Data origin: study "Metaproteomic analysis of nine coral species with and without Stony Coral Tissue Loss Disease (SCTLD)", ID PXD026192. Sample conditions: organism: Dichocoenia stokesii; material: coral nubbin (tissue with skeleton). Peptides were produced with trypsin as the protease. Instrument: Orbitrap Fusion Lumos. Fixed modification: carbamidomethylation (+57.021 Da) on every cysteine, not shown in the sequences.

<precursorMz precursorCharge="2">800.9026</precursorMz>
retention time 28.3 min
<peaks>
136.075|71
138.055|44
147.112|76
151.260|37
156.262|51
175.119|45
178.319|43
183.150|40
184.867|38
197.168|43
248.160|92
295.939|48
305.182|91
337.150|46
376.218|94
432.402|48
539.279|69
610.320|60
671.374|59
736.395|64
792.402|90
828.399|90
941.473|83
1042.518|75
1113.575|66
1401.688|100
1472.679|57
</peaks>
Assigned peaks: 147.112 y1 | 248.160 y2 | 305.182 y3 | 376.218 y4 | 539.279 y5 | 610.320 y6 | 828.399 y8 | 941.473 y9 | 1042.518 y10 | 1113.575 y11 | 1401.688 y15 | 1472.679 y16 | 792.402 parent-NH3^2+ | 136.075 Y immonium
Potential peptides:
1. KAGSGSATLSMAYAGTK | 99%
PTMs: none; Elemental formula: C67H113N19O24S; Theoretical neutral mass: 1599.7927 Da; Precursor error: -1.3 ppm; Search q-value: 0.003; Precursor neutral mass: 1599.791 Da; Termini: one end was not made by the enzyme; Residues whose order the peaks leave open: G3-S6, S10-M11